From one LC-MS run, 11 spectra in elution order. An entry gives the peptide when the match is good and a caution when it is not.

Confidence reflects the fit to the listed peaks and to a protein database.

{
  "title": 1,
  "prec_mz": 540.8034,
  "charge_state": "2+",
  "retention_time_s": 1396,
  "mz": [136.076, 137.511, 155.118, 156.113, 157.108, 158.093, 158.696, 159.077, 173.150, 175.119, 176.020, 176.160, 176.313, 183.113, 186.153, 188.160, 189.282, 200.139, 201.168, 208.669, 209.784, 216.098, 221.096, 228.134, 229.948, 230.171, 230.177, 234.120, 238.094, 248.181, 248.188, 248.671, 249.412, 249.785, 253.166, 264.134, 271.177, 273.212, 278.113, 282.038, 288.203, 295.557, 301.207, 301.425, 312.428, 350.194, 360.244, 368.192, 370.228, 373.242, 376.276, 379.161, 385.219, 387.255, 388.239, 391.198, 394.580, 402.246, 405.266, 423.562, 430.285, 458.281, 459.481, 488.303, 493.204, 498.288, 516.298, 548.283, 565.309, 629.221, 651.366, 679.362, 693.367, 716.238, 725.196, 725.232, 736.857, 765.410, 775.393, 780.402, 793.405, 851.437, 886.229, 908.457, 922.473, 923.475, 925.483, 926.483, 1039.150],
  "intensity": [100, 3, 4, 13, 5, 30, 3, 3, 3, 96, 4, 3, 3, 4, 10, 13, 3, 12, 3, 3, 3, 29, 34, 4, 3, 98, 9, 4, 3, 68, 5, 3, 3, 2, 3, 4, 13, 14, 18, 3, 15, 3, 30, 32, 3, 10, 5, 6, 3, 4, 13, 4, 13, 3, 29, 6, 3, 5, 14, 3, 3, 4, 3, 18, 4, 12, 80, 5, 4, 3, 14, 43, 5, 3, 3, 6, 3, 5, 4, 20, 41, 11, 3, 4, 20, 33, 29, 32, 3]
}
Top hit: (+229.16)-ASQYNIR
Estimated confidence: firm, 99%
Monoisotopic mass: 1079.5926 Da; Mass error: -0.4 ppm; Intensity explained: 62%; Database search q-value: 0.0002
What each peak is: {"136.08": "imm. Y", "157.11": "y1-H2O", "158.09": "y1-NH3", "175.12": "y1", "200.14": "NI-CO internal", "216.10": "SQ internal", "228.13": "NI internal", "230.17": "intact tag", "271.18": "y2-NH3", "273.21": "a1", "278.11": "YN internal", "288.20": "y2", "301.21": "b1", "360.24": "a2", "370.23": "b2-H2O", "379.16": "SQY internal", "385.22": "y3-NH3", "388.24": "b2", "391.20": "YNI internal", "402.25": "y3", "488.30": "a3", "493.20": "SQYN internal", "498.29": "b3-H2O", "516.30": "b3", "548.28": "y4-NH3", "565.31": "y4", "651.37": "a4", "679.36": "b4", "693.37": "y5", "765.41": "a5", "775.39": "b5-H2O", "780.40": "y6", "793.41": "b5"}

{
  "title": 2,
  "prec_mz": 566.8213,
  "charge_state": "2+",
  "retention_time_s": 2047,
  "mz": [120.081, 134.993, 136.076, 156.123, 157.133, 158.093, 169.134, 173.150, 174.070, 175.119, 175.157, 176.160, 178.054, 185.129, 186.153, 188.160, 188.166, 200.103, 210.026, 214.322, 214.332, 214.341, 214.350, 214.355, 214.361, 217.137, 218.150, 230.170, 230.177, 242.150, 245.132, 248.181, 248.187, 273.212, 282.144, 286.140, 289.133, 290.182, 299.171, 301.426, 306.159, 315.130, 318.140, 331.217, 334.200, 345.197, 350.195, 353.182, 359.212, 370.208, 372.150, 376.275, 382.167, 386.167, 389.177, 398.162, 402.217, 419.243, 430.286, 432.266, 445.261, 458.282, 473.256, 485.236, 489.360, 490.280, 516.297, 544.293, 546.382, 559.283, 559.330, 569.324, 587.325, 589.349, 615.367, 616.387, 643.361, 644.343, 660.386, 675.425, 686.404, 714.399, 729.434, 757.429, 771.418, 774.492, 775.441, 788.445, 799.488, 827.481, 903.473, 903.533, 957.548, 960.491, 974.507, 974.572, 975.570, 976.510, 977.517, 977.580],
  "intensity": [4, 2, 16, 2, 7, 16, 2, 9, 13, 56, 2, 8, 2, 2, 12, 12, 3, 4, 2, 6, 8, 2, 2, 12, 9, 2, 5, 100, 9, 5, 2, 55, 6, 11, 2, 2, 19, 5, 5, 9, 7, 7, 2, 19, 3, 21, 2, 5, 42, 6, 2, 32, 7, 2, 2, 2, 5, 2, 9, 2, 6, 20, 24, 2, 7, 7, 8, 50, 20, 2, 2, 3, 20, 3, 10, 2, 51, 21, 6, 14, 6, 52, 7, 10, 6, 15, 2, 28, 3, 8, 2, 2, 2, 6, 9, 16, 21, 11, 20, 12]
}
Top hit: (+229.16)-DQAVAIMR
Estimated confidence: firm, 99%
Monoisotopic mass: 1131.6273 Da; Mass error: +0.6 ppm; Intensity explained: 44%; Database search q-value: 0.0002
What each peak is: {"158.09": "y1-NH3", "175.12": "y1", "230.17": "intact tag", "242.15": "AVA internal", "289.13": "y2-NH3", "299.17": "QAV internal", "306.16": "y2", "345.20": "b1", "370.21": "QAVA internal", "402.22": "y3-NH3", "419.24": "y3", "445.26": "a2", "473.26": "b2", "490.28": "y4", "516.30": "a3", "544.29": "b3", "589.35": "y5", "615.37": "a4", "643.36": "b4", "660.39": "y6", "686.40": "a5", "714.40": "b5", "771.42": "y7-NH3", "788.45": "y7", "799.49": "a6", "827.48": "b6"}

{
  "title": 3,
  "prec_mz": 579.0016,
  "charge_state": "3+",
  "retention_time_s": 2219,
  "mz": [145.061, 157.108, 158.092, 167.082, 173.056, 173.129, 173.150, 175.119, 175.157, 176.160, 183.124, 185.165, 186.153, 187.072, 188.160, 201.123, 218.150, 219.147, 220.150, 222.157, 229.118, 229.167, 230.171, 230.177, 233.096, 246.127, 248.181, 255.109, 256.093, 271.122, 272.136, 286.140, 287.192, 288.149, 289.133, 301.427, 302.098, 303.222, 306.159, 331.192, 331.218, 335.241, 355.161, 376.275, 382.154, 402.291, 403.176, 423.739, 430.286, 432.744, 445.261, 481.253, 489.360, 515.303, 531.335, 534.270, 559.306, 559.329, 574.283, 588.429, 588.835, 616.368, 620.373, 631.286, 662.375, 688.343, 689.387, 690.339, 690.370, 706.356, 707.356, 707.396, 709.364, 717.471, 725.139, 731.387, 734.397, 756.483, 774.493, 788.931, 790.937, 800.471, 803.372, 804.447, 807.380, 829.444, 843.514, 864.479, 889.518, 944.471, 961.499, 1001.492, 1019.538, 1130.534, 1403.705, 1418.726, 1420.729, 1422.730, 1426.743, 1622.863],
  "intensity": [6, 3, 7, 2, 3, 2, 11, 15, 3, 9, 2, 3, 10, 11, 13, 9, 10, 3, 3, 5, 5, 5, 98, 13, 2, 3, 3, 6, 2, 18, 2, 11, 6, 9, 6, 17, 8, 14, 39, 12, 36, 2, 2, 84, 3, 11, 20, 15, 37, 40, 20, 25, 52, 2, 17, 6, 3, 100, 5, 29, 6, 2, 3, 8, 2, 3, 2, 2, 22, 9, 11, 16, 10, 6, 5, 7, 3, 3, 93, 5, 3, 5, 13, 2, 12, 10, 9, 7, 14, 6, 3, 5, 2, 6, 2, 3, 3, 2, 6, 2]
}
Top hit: (+229.16)-TVEMRDGEVIK(+229.16)
Estimated confidence: firm, 99%
Monoisotopic mass: 1733.9752 Da; Mass error: +4.5 ppm; Intensity explained: 64%; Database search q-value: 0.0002
What each peak is: {"145.06": "DG-CO internal", "173.06": "DG internal", "187.07": "GE internal", "201.12": "VE-CO internal", "229.12": "VE internal", "230.17": "intact tag", "272.14": "RD internal", "286.14": "GEV internal", "288.15": "MR internal", "302.10": "DGE internal", "303.22": "a1", "331.22": "b1", "376.28": "y1", "402.29": "a2", "403.18": "MRD internal", "423.74": "b5++", "430.29": "b2", "445.26": "y6++", "481.25": "b6++", "489.36": "y2", "531.34": "a3", "559.33": "b3", "574.28": "b8++", "588.43": "y3", "588.84": "y8++", "662.38": "a4", "690.37": "b4", "717.47": "y4", "756.48": "y5-H2O", "774.49": "y5", "829.44": "b5-NH3", "889.52": "y6", "944.47": "b6-NH3", "961.50": "b6", "1001.49": "b7-NH3", "1130.53": "b8-NH3"}

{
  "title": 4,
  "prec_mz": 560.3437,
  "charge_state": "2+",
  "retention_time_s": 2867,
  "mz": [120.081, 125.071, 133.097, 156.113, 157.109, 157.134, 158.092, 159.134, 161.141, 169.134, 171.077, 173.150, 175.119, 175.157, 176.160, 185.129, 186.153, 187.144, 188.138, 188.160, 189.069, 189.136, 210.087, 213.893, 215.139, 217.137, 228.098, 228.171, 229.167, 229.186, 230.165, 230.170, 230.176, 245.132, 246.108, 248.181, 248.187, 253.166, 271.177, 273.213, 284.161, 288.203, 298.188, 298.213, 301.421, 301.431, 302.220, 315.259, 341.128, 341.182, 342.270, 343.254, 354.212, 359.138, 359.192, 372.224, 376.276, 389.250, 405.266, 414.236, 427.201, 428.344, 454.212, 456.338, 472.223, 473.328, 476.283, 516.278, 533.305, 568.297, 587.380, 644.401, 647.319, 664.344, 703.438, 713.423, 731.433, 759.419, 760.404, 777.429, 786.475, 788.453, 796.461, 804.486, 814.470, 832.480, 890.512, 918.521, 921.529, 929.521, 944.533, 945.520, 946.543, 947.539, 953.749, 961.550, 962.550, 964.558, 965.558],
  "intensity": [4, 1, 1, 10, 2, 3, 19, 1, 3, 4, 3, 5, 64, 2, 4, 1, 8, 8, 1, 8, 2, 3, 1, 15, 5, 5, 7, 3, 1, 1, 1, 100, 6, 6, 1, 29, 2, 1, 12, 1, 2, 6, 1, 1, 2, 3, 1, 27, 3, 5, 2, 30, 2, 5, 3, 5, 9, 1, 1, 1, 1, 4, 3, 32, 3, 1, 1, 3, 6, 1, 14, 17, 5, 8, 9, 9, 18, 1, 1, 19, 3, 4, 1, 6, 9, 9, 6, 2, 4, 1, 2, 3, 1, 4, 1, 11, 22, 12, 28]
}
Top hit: (+229.16)-ILMGSTLR
Estimated confidence: firm, 99%
Monoisotopic mass: 1118.6685 Da; Mass error: +3.9 ppm; Intensity explained: 63%; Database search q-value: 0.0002
What each peak is: {"157.11": "y1-H2O", "158.09": "y1-NH3", "175.12": "y1", "187.14": "TL-CO internal", "189.07": "MG internal", "215.14": "TL internal", "217.14": "LM-CO internal", "228.10": "GST-H2O internal", "230.17": "intact tag", "245.13": "LM internal", "246.11": "GST internal", "271.18": "y2-NH3", "288.20": "y2", "315.26": "a1", "343.25": "b1", "359.19": "GSTL internal", "372.22": "y3-NH3", "389.25": "y3", "428.34": "a2", "456.34": "b2", "476.28": "y4", "516.28": "y5-NH3", "533.31": "y5", "587.38": "b3", "644.40": "b4", "647.32": "y6-NH3", "664.34": "y6", "703.44": "a5", "713.42": "b5-H2O", "731.43": "b5", "759.42": "y7-H2O", "760.40": "y7-NH3", "777.43": "y7", "804.49": "a6", "814.47": "b6-H2O", "832.48": "b6"}

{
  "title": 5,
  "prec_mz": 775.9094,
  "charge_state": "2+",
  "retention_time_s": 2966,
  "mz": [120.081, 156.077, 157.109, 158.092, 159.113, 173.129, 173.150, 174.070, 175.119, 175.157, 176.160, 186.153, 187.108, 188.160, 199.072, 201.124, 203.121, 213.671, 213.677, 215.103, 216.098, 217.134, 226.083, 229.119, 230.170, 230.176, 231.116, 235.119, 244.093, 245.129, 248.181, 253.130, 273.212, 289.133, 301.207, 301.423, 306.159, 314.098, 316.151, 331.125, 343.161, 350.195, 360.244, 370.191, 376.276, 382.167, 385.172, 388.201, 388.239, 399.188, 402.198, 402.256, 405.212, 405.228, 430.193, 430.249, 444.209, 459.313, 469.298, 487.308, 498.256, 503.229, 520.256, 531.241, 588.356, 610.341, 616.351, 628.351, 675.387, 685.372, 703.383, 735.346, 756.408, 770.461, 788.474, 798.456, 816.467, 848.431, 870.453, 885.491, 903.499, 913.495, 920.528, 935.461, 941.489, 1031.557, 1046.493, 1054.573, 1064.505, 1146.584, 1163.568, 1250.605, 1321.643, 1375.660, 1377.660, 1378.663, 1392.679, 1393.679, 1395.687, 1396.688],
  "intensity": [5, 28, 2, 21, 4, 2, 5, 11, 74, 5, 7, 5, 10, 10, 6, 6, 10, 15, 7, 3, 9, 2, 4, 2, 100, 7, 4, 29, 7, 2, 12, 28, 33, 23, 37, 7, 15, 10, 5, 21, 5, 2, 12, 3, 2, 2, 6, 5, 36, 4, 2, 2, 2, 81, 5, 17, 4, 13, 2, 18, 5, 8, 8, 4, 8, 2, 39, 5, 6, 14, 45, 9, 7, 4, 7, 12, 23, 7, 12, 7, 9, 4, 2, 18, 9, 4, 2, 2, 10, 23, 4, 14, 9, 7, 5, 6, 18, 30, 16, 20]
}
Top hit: (+229.16)-ASVESLSQDVMR
Estimated confidence: firm, 99%
Monoisotopic mass: 1549.7973 Da; Mass error: +4.5 ppm; Intensity explained: 67%; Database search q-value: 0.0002
What each peak is: {"157.11": "y1-H2O", "158.09": "y1-NH3", "159.11": "SV-CO internal", "173.13": "SL-CO internal", "175.12": "y1", "187.11": "SV internal", "201.12": "SL internal", "203.12": "VM-CO internal", "215.10": "DV internal", "216.10": "SQ internal", "229.12": "VE internal", "230.17": "intact tag", "231.12": "VM internal", "244.09": "QD internal", "273.21": "a1", "289.13": "y2-NH3", "301.21": "b1", "306.16": "y2", "316.15": "SVE internal", "331.13": "SQD internal", "343.16": "QDV internal", "360.24": "a2", "388.20": "y3-NH3", "388.24": "b2", "405.23": "y3", "430.19": "SQDV internal", "444.21": "LSQD internal", "459.31": "a3", "469.30": "b3-H2O", "487.31": "b3", "503.23": "y4-NH3", "520.26": "y4", "588.36": "a4", "616.35": "b4", "675.39": "a5", "685.37": "b5-H2O", "703.38": "b5", "735.35": "y6", "788.47": "a6", "798.46": "b6-H2O", "816.47": "b6", "848.43": "y7", "885.49": "b7-H2O", "903.50": "b7", "935.46": "y8", "1031.56": "b8", "1046.49": "y9-H2O", "1064.51": "y9", "1146.58": "b9", "1163.57": "y10", "1250.61": "y11"}

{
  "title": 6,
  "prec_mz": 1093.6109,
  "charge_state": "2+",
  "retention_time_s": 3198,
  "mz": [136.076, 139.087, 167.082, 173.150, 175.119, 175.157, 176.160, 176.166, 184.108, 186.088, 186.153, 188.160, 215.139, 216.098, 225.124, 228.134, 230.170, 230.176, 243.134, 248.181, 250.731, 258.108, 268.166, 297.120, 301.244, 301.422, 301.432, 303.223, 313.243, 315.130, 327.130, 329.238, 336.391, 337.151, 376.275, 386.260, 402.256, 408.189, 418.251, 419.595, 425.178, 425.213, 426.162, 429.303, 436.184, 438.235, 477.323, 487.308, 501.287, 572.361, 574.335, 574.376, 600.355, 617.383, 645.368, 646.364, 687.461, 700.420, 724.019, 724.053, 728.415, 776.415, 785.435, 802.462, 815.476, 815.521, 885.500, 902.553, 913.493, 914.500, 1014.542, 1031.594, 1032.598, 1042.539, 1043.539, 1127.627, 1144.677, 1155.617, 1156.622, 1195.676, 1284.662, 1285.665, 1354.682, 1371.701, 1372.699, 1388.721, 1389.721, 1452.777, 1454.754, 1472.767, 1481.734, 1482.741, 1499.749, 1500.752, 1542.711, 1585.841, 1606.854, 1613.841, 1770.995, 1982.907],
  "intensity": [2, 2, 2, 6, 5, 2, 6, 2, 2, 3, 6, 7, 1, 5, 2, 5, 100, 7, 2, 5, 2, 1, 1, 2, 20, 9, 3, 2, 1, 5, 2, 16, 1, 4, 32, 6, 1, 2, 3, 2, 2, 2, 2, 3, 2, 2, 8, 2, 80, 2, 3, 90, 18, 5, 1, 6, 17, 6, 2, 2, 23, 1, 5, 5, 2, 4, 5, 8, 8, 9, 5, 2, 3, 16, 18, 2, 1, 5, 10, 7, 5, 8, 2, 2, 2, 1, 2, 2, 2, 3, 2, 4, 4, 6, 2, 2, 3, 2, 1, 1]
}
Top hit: (+229.16)-VGDVQGQELESQLPTK(+229.16)
Estimated confidence: firm, 99%
Monoisotopic mass: 2185.1996 Da; Mass error: +3.5 ppm; Intensity explained: 77%; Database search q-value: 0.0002
What each peak is: {"186.09": "QG internal", "215.14": "EL-CO internal", "216.10": "SQ internal", "225.12": "EL-H2O internal", "228.13": "VQ internal", "230.17": "intact tag", "243.13": "EL internal", "258.11": "QE internal", "297.12": "GQE-H2O internal", "301.24": "a1", "315.13": "GQE internal", "329.24": "b1", "376.28": "y1", "386.26": "b2", "477.32": "y2", "501.29": "b3", "572.36": "a4", "574.38": "y3", "600.36": "b4", "687.46": "y4", "700.42": "a5", "728.42": "b5", "785.44": "b6", "815.52": "y5", "885.50": "a7", "902.55": "y6", "913.49": "b7", "914.50": "b7 13C", "1014.54": "a8", "1031.59": "y7", "1032.60": "y7 13C", "1042.54": "b8", "1043.54": "b8 13C", "1127.63": "a9", "1144.68": "y8", "1155.62": "b9", "1284.66": "b10", "1285.67": "b10 13C", "1371.70": "b11", "1372.70": "b11 13C", "1481.73": "b12-H2O", "1499.75": "b12", "1500.75": "b12 13C"}

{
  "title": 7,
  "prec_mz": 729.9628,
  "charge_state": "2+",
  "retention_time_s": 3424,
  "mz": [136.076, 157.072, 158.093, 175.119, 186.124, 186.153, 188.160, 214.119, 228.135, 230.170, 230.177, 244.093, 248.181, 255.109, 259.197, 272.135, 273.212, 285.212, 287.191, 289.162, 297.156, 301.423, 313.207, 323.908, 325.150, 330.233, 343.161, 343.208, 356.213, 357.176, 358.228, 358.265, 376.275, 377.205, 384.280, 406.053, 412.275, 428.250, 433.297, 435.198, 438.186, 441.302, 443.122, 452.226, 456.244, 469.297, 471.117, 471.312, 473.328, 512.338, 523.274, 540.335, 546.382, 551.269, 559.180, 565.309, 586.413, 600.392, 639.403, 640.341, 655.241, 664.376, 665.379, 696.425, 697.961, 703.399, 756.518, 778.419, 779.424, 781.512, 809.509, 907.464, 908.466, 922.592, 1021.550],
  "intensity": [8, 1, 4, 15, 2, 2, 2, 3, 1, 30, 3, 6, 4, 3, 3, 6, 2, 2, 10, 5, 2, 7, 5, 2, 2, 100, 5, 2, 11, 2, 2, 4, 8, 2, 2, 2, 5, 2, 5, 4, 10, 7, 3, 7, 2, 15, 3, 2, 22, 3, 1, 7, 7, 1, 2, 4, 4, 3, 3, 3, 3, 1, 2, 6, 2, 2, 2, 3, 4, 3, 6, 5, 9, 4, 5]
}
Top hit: (+229.16)-M(+15.99)VQVGLLPK(+229.16)
Estimated confidence: fair, 80%
Next best: (+229.16)-PPK(+229.16)LIYNR (speculative, 15%)
More than one peptide fits the precursor and some of the fragments.
What each peak is for the leading candidate: {"230.17": "intact tag", "358.27": "y1-H2O", "376.28": "y1", "377.21": "b1", "412.28": "b2-CH4SO", "473.33": "y2", "540.34": "b3-CH4SO", "586.41": "y3", "639.40": "b4-CH4SO", "696.43": "b5-CH4SO", "697.96": "p-CH4SO++", "703.40": "b4", "756.52": "y5", "809.51": "b6-CH4SO", "922.59": "b7-CH4SO"}

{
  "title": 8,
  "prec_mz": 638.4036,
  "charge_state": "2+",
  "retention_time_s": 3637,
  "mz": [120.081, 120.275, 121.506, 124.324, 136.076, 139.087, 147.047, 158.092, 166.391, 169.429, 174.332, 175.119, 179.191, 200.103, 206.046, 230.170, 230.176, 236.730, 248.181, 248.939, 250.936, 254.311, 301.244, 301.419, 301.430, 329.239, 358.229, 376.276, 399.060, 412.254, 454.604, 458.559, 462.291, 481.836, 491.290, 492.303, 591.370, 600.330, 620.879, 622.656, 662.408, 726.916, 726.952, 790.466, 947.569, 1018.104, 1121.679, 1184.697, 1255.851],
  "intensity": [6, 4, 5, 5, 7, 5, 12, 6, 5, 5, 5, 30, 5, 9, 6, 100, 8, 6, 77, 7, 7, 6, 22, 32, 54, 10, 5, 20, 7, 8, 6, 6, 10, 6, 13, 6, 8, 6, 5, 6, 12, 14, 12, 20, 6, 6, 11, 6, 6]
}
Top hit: (+229.16)-VYVAQLVVR
Estimated confidence: firm, 99%
Monoisotopic mass: 1274.7913 Da; Mass error: +1.0 ppm; Intensity explained: 35%; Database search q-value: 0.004
What each peak is: {"136.08": "imm. Y", "158.09": "y1-NH3", "175.12": "y1", "230.17": "intact tag", "301.24": "a1", "329.24": "b1", "492.30": "b2", "591.37": "b3", "662.41": "b4", "790.47": "b5", "947.57": "y8"}

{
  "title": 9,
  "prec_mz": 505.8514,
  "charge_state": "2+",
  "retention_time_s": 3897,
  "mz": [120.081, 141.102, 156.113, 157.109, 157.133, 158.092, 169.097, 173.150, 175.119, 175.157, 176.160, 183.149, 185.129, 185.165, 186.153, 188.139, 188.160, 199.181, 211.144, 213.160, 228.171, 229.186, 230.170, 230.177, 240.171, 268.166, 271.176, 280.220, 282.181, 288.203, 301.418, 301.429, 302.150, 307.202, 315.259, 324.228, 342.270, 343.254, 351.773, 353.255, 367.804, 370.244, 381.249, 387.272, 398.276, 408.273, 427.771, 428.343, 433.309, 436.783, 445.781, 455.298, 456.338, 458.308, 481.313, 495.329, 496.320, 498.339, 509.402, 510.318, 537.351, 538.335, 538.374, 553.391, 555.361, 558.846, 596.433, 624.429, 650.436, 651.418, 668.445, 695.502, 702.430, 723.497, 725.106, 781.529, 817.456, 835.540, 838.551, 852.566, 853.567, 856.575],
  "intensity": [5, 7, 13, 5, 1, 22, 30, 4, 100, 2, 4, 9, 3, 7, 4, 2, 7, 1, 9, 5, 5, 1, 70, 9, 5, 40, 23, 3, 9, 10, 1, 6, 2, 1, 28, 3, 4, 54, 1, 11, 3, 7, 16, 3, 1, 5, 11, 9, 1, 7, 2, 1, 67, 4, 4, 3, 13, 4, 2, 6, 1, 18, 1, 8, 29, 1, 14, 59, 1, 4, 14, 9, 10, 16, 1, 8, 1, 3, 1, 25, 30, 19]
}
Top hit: (+229.16)-LLPAVLR
Estimated confidence: firm, 99%
Monoisotopic mass: 1009.6851 Da; Mass error: +3.1 ppm; Intensity explained: 73%; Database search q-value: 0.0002
What each peak is: {"141.10": "PA-CO internal", "157.11": "y1-H2O", "158.09": "y1-NH3", "169.10": "PA internal", "175.12": "y1", "183.15": "LP-CO internal", "185.17": "VL-CO internal", "211.14": "LP internal", "213.16": "VL internal", "230.17": "intact tag", "268.17": "PAV internal", "271.18": "y2-NH3", "282.18": "LPA internal", "288.20": "y2", "315.26": "a1", "343.25": "b1", "370.24": "y3-NH3", "381.25": "LPAV internal", "387.27": "y3", "428.34": "a2", "456.34": "b2", "458.31": "y4", "538.34": "y5-NH3", "553.39": "b3", "555.36": "y5", "596.43": "a4", "624.43": "b4", "651.42": "y6-NH3", "668.45": "y6", "695.50": "a5", "723.50": "b5"}

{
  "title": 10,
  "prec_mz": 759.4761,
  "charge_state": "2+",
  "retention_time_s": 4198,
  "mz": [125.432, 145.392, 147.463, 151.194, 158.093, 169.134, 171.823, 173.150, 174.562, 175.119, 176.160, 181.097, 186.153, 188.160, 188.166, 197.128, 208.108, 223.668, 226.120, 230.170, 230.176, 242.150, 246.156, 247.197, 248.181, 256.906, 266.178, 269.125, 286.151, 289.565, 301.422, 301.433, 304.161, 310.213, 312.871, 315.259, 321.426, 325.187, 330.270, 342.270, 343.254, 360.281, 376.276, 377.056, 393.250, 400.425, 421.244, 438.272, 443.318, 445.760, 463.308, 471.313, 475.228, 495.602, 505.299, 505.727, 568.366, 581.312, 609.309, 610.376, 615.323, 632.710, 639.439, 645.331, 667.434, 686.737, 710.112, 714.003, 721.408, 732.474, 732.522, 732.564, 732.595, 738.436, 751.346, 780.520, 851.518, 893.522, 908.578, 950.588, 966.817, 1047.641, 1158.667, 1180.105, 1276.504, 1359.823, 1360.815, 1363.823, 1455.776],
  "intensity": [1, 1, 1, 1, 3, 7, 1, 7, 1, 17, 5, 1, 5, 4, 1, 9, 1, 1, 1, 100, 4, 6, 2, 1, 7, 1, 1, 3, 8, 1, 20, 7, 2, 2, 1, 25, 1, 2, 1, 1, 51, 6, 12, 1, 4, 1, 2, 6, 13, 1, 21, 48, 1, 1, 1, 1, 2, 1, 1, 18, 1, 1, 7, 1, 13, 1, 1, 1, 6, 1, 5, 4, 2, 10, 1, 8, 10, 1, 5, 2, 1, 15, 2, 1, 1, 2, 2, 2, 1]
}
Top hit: (+229.16)-LQPVLQFSK(+229.16)
Estimated confidence: firm, 99%
Monoisotopic mass: 1516.9383 Da; Mass error: -0.4 ppm; Intensity explained: 70%; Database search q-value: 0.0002
What each peak is: {"169.13": "PV-CO internal", "197.13": "PV internal", "226.12": "QP internal", "230.17": "intact tag", "242.15": "LQ internal", "310.21": "PVL internal", "315.26": "a1", "325.19": "QPV internal", "343.25": "b1", "376.28": "y1", "438.27": "QPVL internal", "443.32": "a2", "463.31": "y2", "471.31": "b2", "568.37": "b3", "610.38": "y3", "639.44": "a4", "667.43": "b4", "721.41": "y4-NH3", "738.44": "y4", "780.52": "b5", "851.52": "y5", "908.58": "b6", "950.59": "y6", "1047.64": "y7", "1158.67": "y8-NH3"}

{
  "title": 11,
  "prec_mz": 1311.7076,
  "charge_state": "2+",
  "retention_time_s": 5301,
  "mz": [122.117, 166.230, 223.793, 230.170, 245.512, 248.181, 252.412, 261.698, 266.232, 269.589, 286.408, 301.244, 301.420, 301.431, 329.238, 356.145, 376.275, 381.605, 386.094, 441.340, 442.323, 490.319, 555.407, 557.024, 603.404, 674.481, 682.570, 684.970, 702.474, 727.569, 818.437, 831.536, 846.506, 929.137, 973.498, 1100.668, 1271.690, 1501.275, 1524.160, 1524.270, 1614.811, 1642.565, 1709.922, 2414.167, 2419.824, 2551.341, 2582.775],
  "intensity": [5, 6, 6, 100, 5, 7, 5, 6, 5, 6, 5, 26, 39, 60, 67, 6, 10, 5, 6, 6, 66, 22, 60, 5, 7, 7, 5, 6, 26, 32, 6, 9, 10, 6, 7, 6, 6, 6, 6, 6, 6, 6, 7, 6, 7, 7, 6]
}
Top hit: (+229.16)-VLLFQTQSPEEM(+15.99)QGWINK(+229.16)
Estimated confidence: good, 90%
Monoisotopic mass: 2621.3929 Da; Mass error: +3.0 ppm; Intensity explained: 56%; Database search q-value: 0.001
What each peak is: {"230.17": "intact tag", "301.24": "a1", "329.24": "b1", "356.15": "PEE internal", "376.28": "y1", "442.32": "b2", "490.32": "y2", "555.41": "b3", "603.40": "y3", "674.48": "a4", "702.47": "b4", "846.51": "y5"}

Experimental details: In terms of species, the sample is from Mus musculus. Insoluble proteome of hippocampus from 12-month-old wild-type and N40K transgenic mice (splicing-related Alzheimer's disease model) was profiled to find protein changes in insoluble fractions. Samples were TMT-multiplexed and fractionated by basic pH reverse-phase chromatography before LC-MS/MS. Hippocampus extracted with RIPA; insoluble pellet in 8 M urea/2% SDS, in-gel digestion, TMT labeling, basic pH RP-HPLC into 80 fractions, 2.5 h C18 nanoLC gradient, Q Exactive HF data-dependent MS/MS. The sample: run type: fraction series; material: hippocampus; time: 12 months of age; extract: RIPA-insoluble fraction (8 M urea, 2% SDS); tmt mix: wild type and N40K transgenic; fraction: 36. The peptides result from digestion with trypsin. Tandem mass spectra were obtained on Q Exactive HF by means of HCD fragmentation.